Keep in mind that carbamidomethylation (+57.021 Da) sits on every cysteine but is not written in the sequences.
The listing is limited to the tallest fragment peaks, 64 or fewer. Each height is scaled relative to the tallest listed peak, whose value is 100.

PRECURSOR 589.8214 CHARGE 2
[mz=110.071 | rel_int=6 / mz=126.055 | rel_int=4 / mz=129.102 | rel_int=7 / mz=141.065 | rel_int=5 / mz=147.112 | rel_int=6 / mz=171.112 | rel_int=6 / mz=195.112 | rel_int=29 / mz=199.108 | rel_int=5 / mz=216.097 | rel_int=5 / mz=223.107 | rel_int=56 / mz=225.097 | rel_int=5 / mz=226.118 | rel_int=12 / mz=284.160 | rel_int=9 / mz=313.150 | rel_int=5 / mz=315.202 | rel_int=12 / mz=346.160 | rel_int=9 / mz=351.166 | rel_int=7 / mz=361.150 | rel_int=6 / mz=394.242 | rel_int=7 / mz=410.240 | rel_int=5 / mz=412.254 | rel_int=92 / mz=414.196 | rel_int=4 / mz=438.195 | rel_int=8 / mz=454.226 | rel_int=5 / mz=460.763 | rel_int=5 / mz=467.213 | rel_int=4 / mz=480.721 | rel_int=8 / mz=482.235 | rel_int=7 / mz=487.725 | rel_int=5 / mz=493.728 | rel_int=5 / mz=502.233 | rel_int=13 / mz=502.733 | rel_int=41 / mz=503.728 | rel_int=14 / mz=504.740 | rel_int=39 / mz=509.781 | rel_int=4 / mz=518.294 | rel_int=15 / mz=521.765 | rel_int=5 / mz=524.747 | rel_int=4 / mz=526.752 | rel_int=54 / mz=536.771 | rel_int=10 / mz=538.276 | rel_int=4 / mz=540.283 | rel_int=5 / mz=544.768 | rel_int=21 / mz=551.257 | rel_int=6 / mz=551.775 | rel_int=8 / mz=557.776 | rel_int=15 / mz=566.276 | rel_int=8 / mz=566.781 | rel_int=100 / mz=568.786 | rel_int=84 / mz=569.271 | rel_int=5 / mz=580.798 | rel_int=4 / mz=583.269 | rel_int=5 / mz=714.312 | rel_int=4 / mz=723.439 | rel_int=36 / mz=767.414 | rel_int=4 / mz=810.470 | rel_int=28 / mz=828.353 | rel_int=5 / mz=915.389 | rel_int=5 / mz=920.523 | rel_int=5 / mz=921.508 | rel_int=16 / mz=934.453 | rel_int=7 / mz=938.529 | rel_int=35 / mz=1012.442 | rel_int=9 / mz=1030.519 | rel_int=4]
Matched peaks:
m/z 147.112: y1
m/z 315.202: y3
m/z 412.254: y4
m/z 723.439: y7
m/z 810.470: y8
m/z 938.529: y9
m/z 518.294: y10²⁺
m/z 129.102: y1-H2O
m/z 394.242: y4-H2O
m/z 920.523: y9-H2O
m/z 921.508: y9-NH3
m/z 460.763: y9-H2O²⁺
m/z 509.781: y10-NH3²⁺
m/z 223.107: b2-H2O
m/z 351.166: b3-H2O
m/z 438.195: b4-H2O
m/z 313.150: internal PQS
m/z 414.196: internal QSPT
Peptide candidates:
  (+42.01)-TPQSPTLPPAK: firm
PTMs: acetylation on the N-terminus; Molecular formula: C53H87N13O17; Precursor mass error: -5.1 ppm; Intensity explained: 36%; Backbone bonds with an ion: 7 of 10; Protein match: Coxsackievirus and adenovirus receptor (CXADR, P78310); Position in protein: 329-339; Species: Homo sapiens; Neutral mass: 1177.628 Da; Residues whose order the peaks leave open: P5-L7, P9-A10

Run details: Organism: Homo sapiens. The protease here was trypsin. The method of fragmentation was HCD.